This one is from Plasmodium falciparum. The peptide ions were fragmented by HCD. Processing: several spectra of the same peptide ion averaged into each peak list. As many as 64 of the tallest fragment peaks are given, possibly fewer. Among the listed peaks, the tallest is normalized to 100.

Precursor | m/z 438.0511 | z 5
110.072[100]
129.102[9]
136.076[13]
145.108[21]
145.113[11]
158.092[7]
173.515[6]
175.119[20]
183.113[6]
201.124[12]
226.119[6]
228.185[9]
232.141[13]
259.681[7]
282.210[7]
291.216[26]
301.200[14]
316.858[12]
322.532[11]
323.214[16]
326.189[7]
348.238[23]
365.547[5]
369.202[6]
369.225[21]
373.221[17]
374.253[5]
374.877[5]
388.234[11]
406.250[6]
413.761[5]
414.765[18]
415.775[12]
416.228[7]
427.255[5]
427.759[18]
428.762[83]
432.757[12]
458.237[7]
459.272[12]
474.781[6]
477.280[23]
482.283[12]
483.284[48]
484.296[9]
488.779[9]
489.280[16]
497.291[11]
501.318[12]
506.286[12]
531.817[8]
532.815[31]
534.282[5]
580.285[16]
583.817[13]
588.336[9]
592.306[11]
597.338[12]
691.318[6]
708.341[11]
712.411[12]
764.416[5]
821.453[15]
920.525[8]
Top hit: [iTRAQ4plex]-IDK[iTRAQ4plex]PNHEVTK[iTRAQ4plex]DEGK[iTRAQ4plex]
Match confidence: almost certain
PTMs: an iTRAQ 4-plex tag on the N-terminus, an iTRAQ 4-plex tag on K3, an iTRAQ 4-plex tag on K10 and an iTRAQ 4-plex tag on K14; Formula: C84[13C]12H160N24[15N]4O29; Monoisotopic mass: 2185.2190 Da; Cleavages seen: 11 of 13
Fragment ions:
291.22 y1
348.24 y2
477.28 y3
592.31 y4
432.76 y5^2
483.28 y6^2
532.82 y7^2
597.34 y8^2
373.22 b2
323.21 b3^2
428.76 b5^2
497.29 b6^2
374.88 b7^3
459.27 y3-18
588.34 y8-18^2
488.78 b6-17^2
183.11 int. VT-18
201.12 int. VT
374.25 int. TK[iTRAQ4plex]
388.23 int. DK[iTRAQ4plex]
484.30 int. K[iTRAQ4plex]PN
489.28 int. TK[iTRAQ4plex]D
110.07 immonium H
145.11 intact tag